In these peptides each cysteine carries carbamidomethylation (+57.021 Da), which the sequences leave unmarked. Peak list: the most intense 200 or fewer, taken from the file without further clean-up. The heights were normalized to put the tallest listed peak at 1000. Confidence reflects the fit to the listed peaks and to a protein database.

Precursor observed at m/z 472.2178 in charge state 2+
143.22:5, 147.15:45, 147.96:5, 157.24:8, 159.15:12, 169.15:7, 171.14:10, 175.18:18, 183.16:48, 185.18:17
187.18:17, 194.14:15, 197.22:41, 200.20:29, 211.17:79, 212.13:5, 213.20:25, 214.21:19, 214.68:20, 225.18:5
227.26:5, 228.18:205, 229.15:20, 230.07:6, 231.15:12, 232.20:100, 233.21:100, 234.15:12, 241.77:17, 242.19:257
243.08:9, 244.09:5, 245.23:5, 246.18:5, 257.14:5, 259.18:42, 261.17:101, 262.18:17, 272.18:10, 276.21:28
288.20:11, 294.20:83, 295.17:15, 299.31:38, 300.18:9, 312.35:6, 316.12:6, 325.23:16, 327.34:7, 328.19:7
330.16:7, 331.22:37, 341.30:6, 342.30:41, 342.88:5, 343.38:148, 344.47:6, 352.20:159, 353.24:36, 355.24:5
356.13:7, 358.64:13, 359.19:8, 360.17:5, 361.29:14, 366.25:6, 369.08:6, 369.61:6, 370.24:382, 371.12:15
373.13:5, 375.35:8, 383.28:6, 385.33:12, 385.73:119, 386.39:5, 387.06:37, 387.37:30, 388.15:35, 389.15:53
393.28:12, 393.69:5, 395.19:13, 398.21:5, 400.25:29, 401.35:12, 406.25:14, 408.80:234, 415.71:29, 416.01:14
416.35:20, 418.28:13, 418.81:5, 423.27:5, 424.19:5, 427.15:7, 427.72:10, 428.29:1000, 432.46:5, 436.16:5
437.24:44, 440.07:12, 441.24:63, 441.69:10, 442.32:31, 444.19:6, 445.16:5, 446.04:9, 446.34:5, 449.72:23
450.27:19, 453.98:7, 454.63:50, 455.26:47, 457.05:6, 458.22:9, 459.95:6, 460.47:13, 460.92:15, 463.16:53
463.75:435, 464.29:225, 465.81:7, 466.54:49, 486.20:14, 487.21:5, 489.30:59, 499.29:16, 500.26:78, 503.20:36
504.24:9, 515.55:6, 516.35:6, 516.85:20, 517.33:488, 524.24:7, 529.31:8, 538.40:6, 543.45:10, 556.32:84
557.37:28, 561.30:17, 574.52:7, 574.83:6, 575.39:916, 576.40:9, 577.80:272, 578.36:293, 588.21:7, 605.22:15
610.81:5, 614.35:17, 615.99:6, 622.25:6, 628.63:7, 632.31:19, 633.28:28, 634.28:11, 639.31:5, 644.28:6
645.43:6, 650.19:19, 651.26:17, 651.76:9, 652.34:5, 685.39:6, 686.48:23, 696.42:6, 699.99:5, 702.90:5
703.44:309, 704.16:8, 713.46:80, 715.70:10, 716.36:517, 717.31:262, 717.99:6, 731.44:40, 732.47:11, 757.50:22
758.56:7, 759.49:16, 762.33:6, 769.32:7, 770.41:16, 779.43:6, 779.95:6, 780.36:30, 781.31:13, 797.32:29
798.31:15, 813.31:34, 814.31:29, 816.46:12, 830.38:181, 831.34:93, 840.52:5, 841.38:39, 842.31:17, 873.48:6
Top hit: LNCDFFK
Estimated probability: 99%
Modifications: only the fixed ones
Monoisotopic mass: 942.4269 Da
Share of listed intensity explained: 23%
Cleavages seen: 6 of 6
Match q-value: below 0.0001
Source protein: UDP-galactopyranose mutase C-terminal domain-containing protein (AB1Y20_004408, A0AB34IYR0)
Order not fixed by the main ion series: none
Fragment ions:
mz,ion
147.15,y1
294.20,y2
441.24,y3
556.32,y4
716.36,y5
830.38,y6
415.71,y6++
228.18,b2
503.20,b4
797.32,b6
276.21,y2-H2O
813.31,y6-NH3
211.17,b2-NH3
370.24,b3-H2O
633.28,b5-NH3
780.36,b6-NH3
200.20,a2
504.24,b4 isotope
557.37,y4 isotope
634.28,b5-NH3 isotope
717.31,y5 isotope
781.31,b6-NH3 isotope
798.31,b6 isotope
831.34,y6 isotope

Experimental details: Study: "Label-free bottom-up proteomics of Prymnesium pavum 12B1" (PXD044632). Species: Prymnesium parvum. Recorded for this sample: strain: 12B1; material: lyophilized cell pellet; extract: tryptic peptides (urea/SDS lysate). Digested with trypsin. MS instrument: Orbitrap Fusion | fragmentation: CID. Fragment m/z values are accurate only to about 0.5.